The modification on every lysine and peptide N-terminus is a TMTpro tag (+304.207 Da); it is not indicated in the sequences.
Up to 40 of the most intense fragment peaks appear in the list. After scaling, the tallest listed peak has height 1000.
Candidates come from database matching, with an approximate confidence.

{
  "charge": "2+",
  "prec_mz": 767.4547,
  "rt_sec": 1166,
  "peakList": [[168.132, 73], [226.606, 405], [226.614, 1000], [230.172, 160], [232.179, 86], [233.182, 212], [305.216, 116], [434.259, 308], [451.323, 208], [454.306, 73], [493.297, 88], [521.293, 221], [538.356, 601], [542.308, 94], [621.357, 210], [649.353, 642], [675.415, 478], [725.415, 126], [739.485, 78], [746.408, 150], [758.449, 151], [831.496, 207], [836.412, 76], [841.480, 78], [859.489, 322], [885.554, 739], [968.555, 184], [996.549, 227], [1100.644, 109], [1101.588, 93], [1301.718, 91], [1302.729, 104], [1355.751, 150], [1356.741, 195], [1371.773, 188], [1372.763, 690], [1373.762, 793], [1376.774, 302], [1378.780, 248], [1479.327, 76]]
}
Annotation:
y1	451.323
y2	538.356
y3	675.415
y5	885.554
y7	1100.644
b1	434.259
b2	521.293
b3	649.353
b4	746.408
b5	859.489
b6	996.549
y7-NH3++	542.308
b5-H2O	841.480
a2	493.297
a3	621.357
a5	831.496
a6	968.555
prec-H2O++	758.449
whole tag	305.216
Rank 1: ESQPLHSK, probability 99%
Calculated mass: 1532.8808 Da
Mass error: +9.2 ppm
Bond coverage: 7 of 7
Protein: Signal-induced proliferation-associated 1-like protein 3 (Sipa1l3, G3X9J0)
Residues: 1118-1125
Precursor neutral mass: 1532.895 Da

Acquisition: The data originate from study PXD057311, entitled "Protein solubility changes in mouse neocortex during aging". Source species: Mus musculus. Recorded for this sample: run type: fraction series; material: neocortex; fraction: basic pH fraction 64. Enzyme: trypsin. The mass spectrometer used was Orbitrap Exploris 480, with HCD as the fragmentation method.